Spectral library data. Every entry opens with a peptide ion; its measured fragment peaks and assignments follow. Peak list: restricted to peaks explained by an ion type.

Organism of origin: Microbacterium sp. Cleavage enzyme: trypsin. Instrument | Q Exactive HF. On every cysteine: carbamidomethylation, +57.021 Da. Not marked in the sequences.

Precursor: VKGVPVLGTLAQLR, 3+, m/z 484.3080
(112.087) 12 imm. R-NH3
(175.119) 100 y1
(254.150) 13 int GVP
(313.187) 15 int LAQ
(416.260) 12 y3
(481.313) 11 b5
(487.299) 91 y4
(580.380) 33 b6
(600.385) 13 y5
(740.440) 15 y7-H2O
(758.450) 38 y7
Match confidence: 0.99

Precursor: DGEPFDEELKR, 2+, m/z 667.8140
(102.055) 50 imm. E
(120.081) 6 imm. F
(145.060) 14 a2
(155.045) 3 b2-H2O
(158.093) 1 y1-NH3
(159.077) 2 int GE-CO
(173.056) 44 b2
(175.119) 34 y1
(187.071) 10 int GE
(217.133) 40 int PF-CO
(227.103) 6 int EP
(245.076) 1 int DE
(245.128) 16 int PF
(263.102) 1 int FD
(274.103) 6 a3
(284.088) 10 b3-H2O
(284.123) 1 int GEP
(302.098) 17 b3
(303.213) 8 y2
(360.155) 18 int PFD
(374.120) 1 int DEE
(416.296) 9 y3
(468.741) 1 y7 2+
(489.198) 4 int EPFD
(517.269) 30 y8 2+
(545.338) 9 y4
(572.784) 1 y9-H2O 2+
(618.238) 4 int PFDEE
(656.371) 2 y5-H2O
(674.382) 29 y5
(731.326) 3 int PFDEEL
(771.401) 1 y6-H2O
(789.409) 53 y6
(918.461) 1 y7-H2O
(936.478) 44 y7
(1015.521) 3 y8-H2O
(1016.504) 2 y8-NH3
(1033.531) 100 y8
Match confidence: 0.99